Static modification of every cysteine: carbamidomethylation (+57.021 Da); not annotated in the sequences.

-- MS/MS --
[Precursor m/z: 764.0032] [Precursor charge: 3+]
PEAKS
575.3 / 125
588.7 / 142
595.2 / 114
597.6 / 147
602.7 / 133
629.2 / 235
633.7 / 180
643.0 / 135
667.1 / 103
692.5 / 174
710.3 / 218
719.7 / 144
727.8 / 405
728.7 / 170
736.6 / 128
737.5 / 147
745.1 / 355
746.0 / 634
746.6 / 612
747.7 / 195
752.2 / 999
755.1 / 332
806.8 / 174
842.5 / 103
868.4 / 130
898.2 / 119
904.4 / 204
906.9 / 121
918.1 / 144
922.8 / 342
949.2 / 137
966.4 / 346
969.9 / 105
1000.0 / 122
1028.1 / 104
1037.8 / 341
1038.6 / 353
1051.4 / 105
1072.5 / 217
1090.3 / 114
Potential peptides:
1. QSGSSGSSEQATDAEYEDVSKK 90%
Monoisotopic mass: 2288.9881 Da
Error: -0.1 ppm
Protein: Uncharacterized protein (KP509_08G030000, A0A8T2UF86)
Residues: 662-683
Peak identities: 643.0 -> y11++ | 692.5 -> y20+++ | 806.8 -> y14++ | 868.4 -> y7 | 922.8 -> y17++ | 966.4 -> y18++ | 1037.8 -> y20++ | 1072.5 -> b21++ or y21-H2O++

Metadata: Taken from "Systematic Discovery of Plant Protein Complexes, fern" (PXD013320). Sample species: Ceratopteris richardii. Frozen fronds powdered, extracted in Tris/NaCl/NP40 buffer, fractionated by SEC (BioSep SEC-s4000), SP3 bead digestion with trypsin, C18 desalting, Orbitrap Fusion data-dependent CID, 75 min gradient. The sample: run type: fraction series; material: frond extract; extract: native extract, size exclusion chromatography. Proteins were subjected to digestion with trypsin. Tandem mass spectra were obtained on Orbitrap Fusion. Fragment m/z values are accurate only to about 0.5.